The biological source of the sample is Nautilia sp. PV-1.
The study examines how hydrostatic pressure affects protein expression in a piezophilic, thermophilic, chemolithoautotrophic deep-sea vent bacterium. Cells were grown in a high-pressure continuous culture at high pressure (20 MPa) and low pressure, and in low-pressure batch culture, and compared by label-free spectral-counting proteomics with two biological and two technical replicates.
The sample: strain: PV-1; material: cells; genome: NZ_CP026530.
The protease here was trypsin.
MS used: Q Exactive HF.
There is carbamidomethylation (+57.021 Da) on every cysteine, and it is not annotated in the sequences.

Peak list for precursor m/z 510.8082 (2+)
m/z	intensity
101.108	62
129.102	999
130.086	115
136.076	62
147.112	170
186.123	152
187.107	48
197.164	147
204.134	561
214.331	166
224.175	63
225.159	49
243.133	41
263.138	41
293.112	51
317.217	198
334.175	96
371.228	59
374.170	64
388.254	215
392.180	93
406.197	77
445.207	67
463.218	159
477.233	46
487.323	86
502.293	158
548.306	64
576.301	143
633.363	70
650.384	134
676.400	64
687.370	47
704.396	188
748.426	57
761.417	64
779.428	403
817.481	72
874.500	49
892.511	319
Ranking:
* KLEYVAIGK | 99%
PTMs: none
Chemical formula: C48H81N11O13
Explained intensity: 88%
Backbone bonds with an ion: 8 of 8
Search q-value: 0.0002
Stretches of unproven order: none
Interpreted peaks:
mz,ion
147.112,y1
204.134,y2
317.217,y3
388.254,y4
487.323,y5
650.384,y6
779.428,y7
892.511,y8
371.228,b3
633.363,b5
704.396,b6
817.481,b7
874.500,b8
129.102,y1-18
130.086,y1-17
186.123,y2-18
187.107,y2-17
761.417,y7-18
224.175,b2-18
225.159,b2-17
687.370,b6-17
101.108,a1
676.400,a6
502.293,precursor-17^2
243.133,int. LE
263.138,int. YV
293.112,int. EY
334.175,int. YVA
374.170,int. EYV-18
392.180,int. EYV
406.197,int. LEY
463.218,int. EYVA
136.076,imm(Y)